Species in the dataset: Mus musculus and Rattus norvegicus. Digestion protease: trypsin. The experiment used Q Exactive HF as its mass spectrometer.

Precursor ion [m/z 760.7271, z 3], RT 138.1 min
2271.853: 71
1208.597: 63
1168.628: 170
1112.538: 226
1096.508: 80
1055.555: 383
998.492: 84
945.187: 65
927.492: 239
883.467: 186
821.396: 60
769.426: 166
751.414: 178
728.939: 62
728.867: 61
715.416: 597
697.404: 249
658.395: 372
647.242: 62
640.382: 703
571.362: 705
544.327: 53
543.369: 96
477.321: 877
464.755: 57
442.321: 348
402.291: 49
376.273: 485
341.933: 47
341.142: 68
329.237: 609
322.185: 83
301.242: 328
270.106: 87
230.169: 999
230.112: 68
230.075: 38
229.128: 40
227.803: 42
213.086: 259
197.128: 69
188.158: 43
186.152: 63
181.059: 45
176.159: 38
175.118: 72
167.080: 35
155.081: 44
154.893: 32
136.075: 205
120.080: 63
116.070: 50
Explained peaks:
136.075,imm(Y)
155.081,int. GP
213.086,int. PD
230.075,int. ND
230.169,intact tag
270.106,int. GPD
301.242,a1
329.237,b1
341.142,int. PDQ
376.273,y1
442.321,b2
477.321,y2
543.369,a3
571.362,b3
640.382,y3
658.395,b4
697.404,b5-H2O
715.416,b5
751.414,y4-H2O
769.426,y4
883.467,y5
927.492,b7
998.492,y6
1055.555,b8
1112.538,y7
1168.628,b9
1208.597,y8-NH3
Proposed peptides:
  [TMT6plex]-VIESGPDQLNDNEYTK[TMT6plex] (confidence 0.99)
Mods: a TMT 6/10/11-plex tag on the N-terminus and a TMT 6/10/11-plex tag on K16
Chemical formula: C93[13C]8H160N22[15N]2O35
Mass error: -4.0 ppm
Matched intensity: 86%
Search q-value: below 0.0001
Observed mass: 2279.159 Da
Order not fixed by the main ion series: P6-D7